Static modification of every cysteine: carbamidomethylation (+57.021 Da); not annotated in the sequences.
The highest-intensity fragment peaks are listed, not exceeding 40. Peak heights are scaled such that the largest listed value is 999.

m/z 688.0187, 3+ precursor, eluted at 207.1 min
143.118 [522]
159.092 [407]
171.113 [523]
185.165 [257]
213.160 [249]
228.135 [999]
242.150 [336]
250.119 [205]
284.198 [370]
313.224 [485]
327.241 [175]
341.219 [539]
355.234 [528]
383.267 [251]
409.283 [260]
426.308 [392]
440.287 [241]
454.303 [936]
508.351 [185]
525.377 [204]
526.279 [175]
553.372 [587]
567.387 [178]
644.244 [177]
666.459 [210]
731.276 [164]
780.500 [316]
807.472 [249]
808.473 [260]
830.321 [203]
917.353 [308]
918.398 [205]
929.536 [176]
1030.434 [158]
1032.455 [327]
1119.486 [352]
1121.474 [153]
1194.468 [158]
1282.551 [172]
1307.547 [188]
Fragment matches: y4 at 526.279, y8 at 1032.455, y9 at 1119.486, y10 at 1282.551, b2 at 171.113, b3 at 228.135, b4 at 341.219, b5 at 454.303, b6 at 553.372, b7 at 666.459, b8 at 780.500, a2 at 143.118, a4 at 313.224, a5 at 426.308, a6 at 525.377, internal LV-CO at 185.165, internal LV at 213.160, internal AGL at 242.150, internal GLL at 284.198, internal AGLL at 355.234, internal GLLV at 383.267, internal LVLN at 440.287, immonium W at 159.092
Possible peptides: {"VAGLLVLNYSNDYNHWLA": "confident"}
PTMs: none; Elemental formula: C96H140N24O27; Calculated mass: 2061.0320 Da; Mass error: +1.1 ppm; Bond coverage: 10 of 17; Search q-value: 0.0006

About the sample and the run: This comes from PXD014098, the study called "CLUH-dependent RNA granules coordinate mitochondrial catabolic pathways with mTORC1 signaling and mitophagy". Source organism: Mus musculus. Proteolytic enzyme: trypsin. Measured on Q Exactive (HCD).